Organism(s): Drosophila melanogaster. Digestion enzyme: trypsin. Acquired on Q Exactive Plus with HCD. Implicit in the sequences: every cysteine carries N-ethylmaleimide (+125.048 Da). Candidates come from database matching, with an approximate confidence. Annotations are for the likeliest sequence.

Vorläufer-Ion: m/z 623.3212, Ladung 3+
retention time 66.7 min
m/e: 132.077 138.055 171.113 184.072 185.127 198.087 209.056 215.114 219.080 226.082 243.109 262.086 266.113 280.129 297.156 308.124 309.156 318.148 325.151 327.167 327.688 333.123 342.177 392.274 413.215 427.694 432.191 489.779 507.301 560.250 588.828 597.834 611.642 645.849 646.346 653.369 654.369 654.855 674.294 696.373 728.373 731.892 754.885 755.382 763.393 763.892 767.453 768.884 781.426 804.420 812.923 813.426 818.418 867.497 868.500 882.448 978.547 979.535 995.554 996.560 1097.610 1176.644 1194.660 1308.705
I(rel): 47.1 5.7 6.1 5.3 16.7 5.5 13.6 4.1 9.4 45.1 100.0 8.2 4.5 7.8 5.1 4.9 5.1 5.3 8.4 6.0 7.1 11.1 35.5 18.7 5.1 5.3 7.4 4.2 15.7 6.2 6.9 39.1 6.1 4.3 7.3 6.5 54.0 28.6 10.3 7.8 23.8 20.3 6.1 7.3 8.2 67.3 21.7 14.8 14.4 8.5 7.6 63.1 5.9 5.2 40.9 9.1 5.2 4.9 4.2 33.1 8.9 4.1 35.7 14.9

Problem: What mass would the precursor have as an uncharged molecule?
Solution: That works out to 1866.942 Da: (m/z − 1.00728) × 3.

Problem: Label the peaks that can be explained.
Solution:
171.11	int(VA)
185.13	y1
215.11	a2
219.08	int(AM(ox))
226.08	b2-NH3
243.11	b2
262.09	int(M(ox)N)
309.16	int(PTQ-H2O)
318.15	int(VAM(ox))
325.15	b3-NH3
327.17	int(PTQ)
327.69	y5 2+
333.12	int(AM(ox)N)
342.18	b3
392.27	y3
413.22	b4
432.19	int(VAM(ox)N)
489.78	y8-H2O 2+
507.30	y4
560.25	b5
588.83	y10-H2O 2+
597.83	y10 2+
645.85	y11-H2O 2+
646.35	y11-NH3 2+
654.37	y5
654.86	y11 2+
674.29	b6
696.37	y12-CH4SO 2+
728.37	y12 2+
731.89	y13-CH4SO 2+
754.89	y13-H2O 2+
755.38	y13-NH3 2+
763.89	y13 2+
767.45	y6
781.43	y14-CH4SO 2+
804.42	y14-H2O 2+
813.43	y14 2+
868.50	y7
978.55	y8-H2O
979.54	y8-NH3
996.56	y8
1097.61	y9
1176.64	y10-H2O
1194.66	y10
1308.71	y11

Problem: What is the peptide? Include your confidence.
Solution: NQVAM(ox)NPTQTIFDAK(+8)R(+10)
Assignment confidence: 99%

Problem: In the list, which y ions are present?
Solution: y1, y3, y4, y5, y6, y7, y8, y9, y10, y11, y12, y13 and y14.

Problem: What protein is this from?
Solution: Heat shock 70 kDa protein cognate 4 (Hsc70-4, P11147), residues 57 to 72.